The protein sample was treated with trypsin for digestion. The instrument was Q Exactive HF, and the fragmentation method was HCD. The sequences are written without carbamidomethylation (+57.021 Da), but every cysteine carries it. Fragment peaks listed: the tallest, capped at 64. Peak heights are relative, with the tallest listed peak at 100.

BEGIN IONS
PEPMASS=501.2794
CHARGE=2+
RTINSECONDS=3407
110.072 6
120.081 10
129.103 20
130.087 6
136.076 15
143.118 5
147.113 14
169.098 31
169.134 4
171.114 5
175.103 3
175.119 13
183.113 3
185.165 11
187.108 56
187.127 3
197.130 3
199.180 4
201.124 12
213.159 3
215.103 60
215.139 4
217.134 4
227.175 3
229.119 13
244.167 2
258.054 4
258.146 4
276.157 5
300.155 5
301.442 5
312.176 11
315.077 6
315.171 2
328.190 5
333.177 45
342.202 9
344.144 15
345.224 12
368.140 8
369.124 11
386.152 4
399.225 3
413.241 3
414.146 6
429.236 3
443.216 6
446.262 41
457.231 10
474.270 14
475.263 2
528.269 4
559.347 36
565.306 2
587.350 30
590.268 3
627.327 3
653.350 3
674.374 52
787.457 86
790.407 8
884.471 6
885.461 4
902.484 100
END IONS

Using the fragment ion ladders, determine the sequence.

Converting the precursor at m/z 501.2794 (2+) to neutral mass gives 1000.544 Da.

In the y series, reading runs from the C-terminus and begins at water plus a proton (19.018):
y1 147.113: +128.095 = K
y2 276.157: +129.044 = E
y3 333.177: +57.020 = G
y4 446.262: +113.085 = L/I
y5 559.347: +113.085 = L/I
y6 674.374: +115.027 = D
y7 787.457: +113.083 = L/I
y8 902.484: +115.027 = D
Subtracting the last y ion from MH+: 99.07 = V

The b series goes from the N-terminus, and its starting value is a proton (1.007):
b2 215.103: +214.096 = possibly D + V (order not shown)
b3 328.190: +113.087 = L/I
b4 443.216: +115.026 = D

The spectrum matches VDLDILGEK, whose calculated mass is 1000.544 Da. Telling L from I takes more than these masses.

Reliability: 0.99
Peaks accounted for: 147.11 y1 | 276.16 y2 | 333.18 y3 | 446.26 y4 | 559.35 y5 | 674.37 y6 | 787.46 y7 | 902.48 y8 | 215.10 b2 | 328.19 b3 | 443.22 b4 | 129.10 y1-18 | 130.09 y1-17 | 258.15 y2-18 | 315.17 y3-18 | 429.24 y4-17 | 884.47 y8-18 | 885.46 y8-17 | 187.11 a2 | 143.12 int LG-28 | 171.11 int LG | 199.18 int IL-28 | 201.12 int DL-28 | 227.18 int IL | 229.12 int DL | 300.16 int LGE | 342.20 int LDI | 344.14 int DLD | 399.23 int DILG | 413.24 int ILGE | 457.23 int DLDI